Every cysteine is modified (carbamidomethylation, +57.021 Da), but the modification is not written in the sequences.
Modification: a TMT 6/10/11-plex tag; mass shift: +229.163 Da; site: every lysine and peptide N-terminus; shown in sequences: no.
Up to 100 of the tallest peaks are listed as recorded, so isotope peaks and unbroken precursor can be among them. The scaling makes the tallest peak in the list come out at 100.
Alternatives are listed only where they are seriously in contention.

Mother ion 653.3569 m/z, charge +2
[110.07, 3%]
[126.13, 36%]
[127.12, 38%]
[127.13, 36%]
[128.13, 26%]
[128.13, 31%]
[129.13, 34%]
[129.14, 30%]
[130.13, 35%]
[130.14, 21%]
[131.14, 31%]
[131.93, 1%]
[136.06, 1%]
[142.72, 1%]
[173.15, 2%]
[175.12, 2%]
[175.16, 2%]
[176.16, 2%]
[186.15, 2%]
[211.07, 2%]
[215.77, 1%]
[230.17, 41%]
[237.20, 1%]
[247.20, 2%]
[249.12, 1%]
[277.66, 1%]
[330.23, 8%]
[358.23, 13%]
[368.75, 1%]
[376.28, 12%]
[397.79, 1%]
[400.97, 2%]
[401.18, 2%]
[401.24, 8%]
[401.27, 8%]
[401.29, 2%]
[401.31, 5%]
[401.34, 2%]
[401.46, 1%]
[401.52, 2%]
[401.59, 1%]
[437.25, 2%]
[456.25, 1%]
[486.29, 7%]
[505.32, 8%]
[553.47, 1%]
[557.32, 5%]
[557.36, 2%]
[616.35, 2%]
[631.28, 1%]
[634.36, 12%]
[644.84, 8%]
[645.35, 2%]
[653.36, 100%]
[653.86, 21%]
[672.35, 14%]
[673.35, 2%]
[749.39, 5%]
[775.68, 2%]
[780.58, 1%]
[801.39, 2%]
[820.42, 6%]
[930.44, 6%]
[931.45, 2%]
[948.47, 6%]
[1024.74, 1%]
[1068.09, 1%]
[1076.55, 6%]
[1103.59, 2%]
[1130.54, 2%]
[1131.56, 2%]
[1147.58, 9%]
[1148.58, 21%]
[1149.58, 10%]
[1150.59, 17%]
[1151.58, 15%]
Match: QQADEEK 99%
Calculated mass: 1304.6978 Da
Error: +1.1 ppm
Source protein: Calcium channel flower homolog (Cacfd1, D4A9I3)
Protein's organism: Rattus norvegicus
Measured neutral mass: 1304.699 Da
What each peak is: 126.13 is tag reporter, 127.12 is tag reporter, 127.13 is tag reporter, 128.13 is tag reporter, 128.13 is tag reporter, 129.13 is tag reporter, 129.14 is tag reporter, 130.13 is tag reporter, 130.14 is tag reporter, 131.14 is tag reporter, 230.17 is tag ion, 330.23 is a1, 358.23 is b1, 376.28 is y1, 486.29 is b2, 505.32 is y2, 557.32 is b3, 616.35 is y3-H2O, 634.36 is y3, 644.84 is p-NH3++, 645.35 is p-NH3++ iso1, 653.36 is p++, 653.86 is p++ iso1, 672.35 is b4, 673.35 is b4 iso1, 749.39 is y4, 801.39 is b5, 820.42 is y5, 930.44 is b6, 931.45 is b6 iso1

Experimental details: The specimen is from Rattus norvegicus. Enzyme: trypsin. Run on Q Exactive, fragmented with HCD.